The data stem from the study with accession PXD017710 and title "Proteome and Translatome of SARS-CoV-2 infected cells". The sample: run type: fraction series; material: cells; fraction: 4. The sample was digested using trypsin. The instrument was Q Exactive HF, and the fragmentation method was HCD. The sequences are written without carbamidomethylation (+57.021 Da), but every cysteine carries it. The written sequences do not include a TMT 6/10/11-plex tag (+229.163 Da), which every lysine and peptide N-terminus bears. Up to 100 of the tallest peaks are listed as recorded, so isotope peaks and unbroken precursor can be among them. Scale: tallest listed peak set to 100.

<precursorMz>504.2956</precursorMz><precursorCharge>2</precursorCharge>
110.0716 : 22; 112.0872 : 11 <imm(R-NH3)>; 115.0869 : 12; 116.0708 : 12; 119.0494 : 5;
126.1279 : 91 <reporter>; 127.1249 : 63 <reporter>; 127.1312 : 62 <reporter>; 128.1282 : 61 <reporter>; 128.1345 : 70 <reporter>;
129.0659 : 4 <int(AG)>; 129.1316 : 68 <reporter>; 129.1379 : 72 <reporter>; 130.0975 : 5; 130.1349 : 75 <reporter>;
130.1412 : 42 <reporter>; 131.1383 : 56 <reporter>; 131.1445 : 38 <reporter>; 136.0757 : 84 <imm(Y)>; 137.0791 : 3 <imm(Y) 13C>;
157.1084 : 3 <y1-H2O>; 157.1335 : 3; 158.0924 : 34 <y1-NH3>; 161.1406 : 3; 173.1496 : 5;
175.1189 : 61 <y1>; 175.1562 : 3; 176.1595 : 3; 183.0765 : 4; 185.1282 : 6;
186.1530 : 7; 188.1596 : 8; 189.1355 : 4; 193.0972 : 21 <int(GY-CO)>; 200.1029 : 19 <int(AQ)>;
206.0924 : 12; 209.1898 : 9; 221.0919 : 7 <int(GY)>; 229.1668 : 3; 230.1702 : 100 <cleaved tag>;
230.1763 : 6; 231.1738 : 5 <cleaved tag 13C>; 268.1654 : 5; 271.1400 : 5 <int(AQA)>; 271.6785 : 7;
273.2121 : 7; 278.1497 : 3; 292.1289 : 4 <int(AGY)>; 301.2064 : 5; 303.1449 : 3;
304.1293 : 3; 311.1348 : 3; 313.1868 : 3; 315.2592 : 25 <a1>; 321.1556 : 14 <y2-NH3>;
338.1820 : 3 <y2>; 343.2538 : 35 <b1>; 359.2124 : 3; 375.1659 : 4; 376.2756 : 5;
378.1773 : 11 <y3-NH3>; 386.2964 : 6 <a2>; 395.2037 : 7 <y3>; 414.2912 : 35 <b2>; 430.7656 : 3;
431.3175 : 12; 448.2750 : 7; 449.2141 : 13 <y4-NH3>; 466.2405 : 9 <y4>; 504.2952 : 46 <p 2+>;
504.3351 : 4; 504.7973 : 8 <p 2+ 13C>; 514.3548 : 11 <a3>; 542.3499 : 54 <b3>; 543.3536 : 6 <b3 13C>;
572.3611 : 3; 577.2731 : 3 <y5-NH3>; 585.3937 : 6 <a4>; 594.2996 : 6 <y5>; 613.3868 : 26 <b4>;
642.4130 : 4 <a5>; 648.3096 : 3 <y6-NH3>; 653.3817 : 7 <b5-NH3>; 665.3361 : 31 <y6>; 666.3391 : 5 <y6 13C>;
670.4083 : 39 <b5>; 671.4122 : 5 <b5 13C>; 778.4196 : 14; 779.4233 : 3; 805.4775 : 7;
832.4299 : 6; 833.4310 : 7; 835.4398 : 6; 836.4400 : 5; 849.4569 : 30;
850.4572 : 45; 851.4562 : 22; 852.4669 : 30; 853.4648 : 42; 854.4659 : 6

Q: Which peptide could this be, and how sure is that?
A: LAQAGYR
Confidence: 99%

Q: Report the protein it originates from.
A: Bifunctional epoxide hydrolase 2 (EPHX2, P34913), residues 281 to 287 (other genes whose proteins hold it: 1).

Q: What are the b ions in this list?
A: b1, b2, b3, b4 and b5.

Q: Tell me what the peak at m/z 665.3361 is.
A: The peak at m/z 665.3361 is assigned to y6, which represents the last 6 residues (AQAGYR), charge 1+.

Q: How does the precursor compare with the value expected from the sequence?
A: Since the calculated m/z is 504.2954, the error works out to +0.4 ppm.